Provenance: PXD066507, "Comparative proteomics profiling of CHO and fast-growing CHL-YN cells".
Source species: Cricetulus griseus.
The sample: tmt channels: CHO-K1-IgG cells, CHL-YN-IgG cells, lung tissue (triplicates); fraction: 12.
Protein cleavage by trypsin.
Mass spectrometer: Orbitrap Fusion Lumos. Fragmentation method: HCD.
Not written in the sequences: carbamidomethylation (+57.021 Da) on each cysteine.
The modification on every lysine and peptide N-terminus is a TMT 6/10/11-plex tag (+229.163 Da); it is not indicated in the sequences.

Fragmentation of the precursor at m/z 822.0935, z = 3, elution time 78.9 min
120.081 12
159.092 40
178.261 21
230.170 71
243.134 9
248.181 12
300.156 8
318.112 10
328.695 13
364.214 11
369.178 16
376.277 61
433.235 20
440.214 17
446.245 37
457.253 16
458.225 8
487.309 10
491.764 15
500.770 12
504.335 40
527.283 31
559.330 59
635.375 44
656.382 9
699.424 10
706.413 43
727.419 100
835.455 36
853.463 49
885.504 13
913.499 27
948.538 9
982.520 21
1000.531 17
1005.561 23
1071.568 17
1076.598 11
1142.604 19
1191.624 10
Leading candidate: TDLPAWSAAMDAGLEAMQK
Estimated probability: 99%
PTMs: only the fixed ones
Calculated mass: 2463.2544 Da
Mass error: +1.7 ppm
Cleavages seen: 17 of 18
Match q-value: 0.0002
Residues whose order the peaks leave open: T1-D2
Identified fragments: 376.277: y1, 504.335: y2, 635.375: y3, 706.413: y4, 835.455: y5, 948.538: y6, 1005.561: y7, 1076.598: y8, 1191.624: y9, 446.245: b2, 559.330: b3, 656.382: b4, 727.419: b5, 913.499: b6, 1000.531: b7, 1071.568: b8, 1142.604: b9, 487.309: y2-17, 982.520: b7-18, 699.424: a5, 885.504: a6, 243.134: internal LE, 300.156: internal GLE, 318.112: internal AMD, 159.092: imm. W, 230.170: cleaved tag